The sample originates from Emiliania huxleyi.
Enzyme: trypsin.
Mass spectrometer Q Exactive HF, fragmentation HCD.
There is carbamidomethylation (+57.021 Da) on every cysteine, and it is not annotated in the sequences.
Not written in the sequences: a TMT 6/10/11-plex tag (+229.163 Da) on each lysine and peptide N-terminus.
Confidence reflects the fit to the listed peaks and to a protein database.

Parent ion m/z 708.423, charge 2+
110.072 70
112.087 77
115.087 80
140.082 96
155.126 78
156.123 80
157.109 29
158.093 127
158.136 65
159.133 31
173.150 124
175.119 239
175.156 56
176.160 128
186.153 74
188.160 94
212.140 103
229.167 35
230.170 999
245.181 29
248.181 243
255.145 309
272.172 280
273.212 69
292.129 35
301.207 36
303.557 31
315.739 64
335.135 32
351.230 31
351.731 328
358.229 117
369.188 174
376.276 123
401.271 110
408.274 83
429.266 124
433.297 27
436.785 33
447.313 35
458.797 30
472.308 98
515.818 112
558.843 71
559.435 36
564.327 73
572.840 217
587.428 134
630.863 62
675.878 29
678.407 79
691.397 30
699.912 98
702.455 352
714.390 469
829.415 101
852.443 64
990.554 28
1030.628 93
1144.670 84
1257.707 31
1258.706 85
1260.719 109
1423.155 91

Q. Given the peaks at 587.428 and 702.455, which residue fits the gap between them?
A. A difference of 115.027 is observed; it matches aspartate (D), residue mass 115.027.

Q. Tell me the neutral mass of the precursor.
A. That works out to 1414.831 Da: (m/z − 1.00728) × 2.

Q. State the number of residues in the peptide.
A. The peptide has 8 residues.

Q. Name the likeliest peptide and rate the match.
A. KDITNNPR
Estimated confidence: 99%

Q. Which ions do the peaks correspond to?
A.
- 230.170: intact tag
- 714.390: y6
- 702.455: b2
- 255.145: y2-NH3
- 272.172: y2
- 175.119: y1
- 572.840: b6++
- 369.188: y3-NH3
- 587.428: b1
- 158.093: y1-NH3
- 515.818: b5++
- 829.415: y7
- 699.912: precursor-NH3++
- 1030.628: b5
- 1144.670: b6
- 112.087: imm. R-NH3
- 564.327: b6-NH3++
- 559.435: a1
- 458.797: b4++
- 157.109: y1-H2O